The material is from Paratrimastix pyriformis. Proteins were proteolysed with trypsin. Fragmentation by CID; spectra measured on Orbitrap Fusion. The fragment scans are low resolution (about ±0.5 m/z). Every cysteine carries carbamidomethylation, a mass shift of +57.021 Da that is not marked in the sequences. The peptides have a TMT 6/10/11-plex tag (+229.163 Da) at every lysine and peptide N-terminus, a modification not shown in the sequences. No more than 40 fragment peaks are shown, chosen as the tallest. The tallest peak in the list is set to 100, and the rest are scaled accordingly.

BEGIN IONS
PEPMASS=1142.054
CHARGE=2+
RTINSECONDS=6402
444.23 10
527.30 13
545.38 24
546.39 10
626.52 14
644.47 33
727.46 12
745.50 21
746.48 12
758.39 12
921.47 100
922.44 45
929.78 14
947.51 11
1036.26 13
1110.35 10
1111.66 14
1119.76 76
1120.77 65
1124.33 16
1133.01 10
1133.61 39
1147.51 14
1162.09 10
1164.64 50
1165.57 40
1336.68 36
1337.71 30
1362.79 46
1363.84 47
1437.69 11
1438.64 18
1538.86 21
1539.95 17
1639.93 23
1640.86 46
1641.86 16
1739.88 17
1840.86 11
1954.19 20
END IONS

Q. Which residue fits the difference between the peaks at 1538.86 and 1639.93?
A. Gap of 101.07 observed, consistent with residue mass 101.05 for threonine (T).

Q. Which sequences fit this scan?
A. TLTVTTTGDQDYSFYGER
Reliability: near certain
Alternatives: none found

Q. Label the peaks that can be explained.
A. 444.23 = b2, 527.30 = b3-H2O, 545.38 = b3, 546.39 = b3 iso1, 626.52 = b4-H2O, 644.47 = b4, 727.46 = b5-H2O, 745.50 = b5, 746.48 = b5 iso1, 758.39 = y6, 921.47 = y7, 922.44 = y7 iso1, 929.78 = b7-H2O, 947.51 = b7, 1119.76 = b9, 1120.77 = b9 iso1, 1133.01 = precursor-H2O++, 1147.51 = y9-NH3, 1164.64 = y9, 1165.57 = y9 iso1, 1336.68 = y11, 1337.71 = y11 iso1, 1362.79 = b11, 1363.84 = b11 iso1, 1437.69 = y12, 1538.86 = y13, 1539.95 = y13 iso1, 1639.93 = y14

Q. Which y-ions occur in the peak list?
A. y6, y7, y9, y11, y12, y13 and y14.

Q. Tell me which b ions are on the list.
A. b2, b3, b4, b5, b7, b9 and b11.